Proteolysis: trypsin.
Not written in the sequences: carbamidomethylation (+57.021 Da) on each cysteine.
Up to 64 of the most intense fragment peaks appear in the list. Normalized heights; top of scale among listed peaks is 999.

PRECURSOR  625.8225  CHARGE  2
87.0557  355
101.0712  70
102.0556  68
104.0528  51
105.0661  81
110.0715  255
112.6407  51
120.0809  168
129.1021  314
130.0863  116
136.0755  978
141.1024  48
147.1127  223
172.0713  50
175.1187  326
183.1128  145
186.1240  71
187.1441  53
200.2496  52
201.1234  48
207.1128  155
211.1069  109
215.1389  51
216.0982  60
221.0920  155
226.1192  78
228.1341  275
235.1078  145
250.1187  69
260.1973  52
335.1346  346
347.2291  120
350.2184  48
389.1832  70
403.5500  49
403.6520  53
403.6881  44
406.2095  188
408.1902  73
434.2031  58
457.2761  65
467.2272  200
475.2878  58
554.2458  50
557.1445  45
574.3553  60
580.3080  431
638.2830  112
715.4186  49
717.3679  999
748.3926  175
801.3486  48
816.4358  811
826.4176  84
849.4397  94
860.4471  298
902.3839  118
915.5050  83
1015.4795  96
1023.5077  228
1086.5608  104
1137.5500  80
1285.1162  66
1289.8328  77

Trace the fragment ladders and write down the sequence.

Precursor: m/z 625.8225; charge: 2+; neutral mass: 1249.630 Da.

y series, reading in from the C-terminus, initial value water plus a proton (19.018):
y1 147.1127: +128.0949 = K
y2 260.1973: +113.0846 = L/I
y3 347.2291: +87.0318 = S
y4 475.2878: +128.0587 = Q
y5 574.3553: +99.0675 = V
y 860.4471: +286.0918 = a gap (residues unknown)
y 1023.5077: +163.0606 = Y
y 1137.5500: +114.0423 = N
Mass difference, last y ion to MH+: 113.09 = L/I

Partial sequence: LNY[286.0918 Da]VQSLK. Read L as L or I.

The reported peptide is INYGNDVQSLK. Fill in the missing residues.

286.0918 Da is GND, whose residues add up to 286.091.
The whole peptide comes to 1249.630 Da, against 1249.630 measured.

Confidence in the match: secure
Interpreted peaks:
| m/z | ion |
|---|---|
| 147.1127 | y1 |
| 260.1973 | y2 |
| 347.2291 | y3 |
| 475.2878 | y4 |
| 574.3553 | y5 |
| 860.4471 | y8 |
| 1023.5077 | y9 |
| 1137.5500 | y10 |
| 228.1341 | b2 |
| 129.1021 | y1-H2O |
| 130.0863 | y1-NH3 |
| 457.2761 | y4-H2O |
| 211.1069 | b2-NH3 |
| 335.1346 | int(NYG) |
| 87.0557 | N immonium |
| 101.0712 | Q immonium |
| 136.0755 | Y immonium |
Another precursor seems to contribute: YALTYTECTK (2+, m/z 625.29): b2 235.1078, y3 408.1902, y5 638.2830, y6 801.3486, y8 1015.4795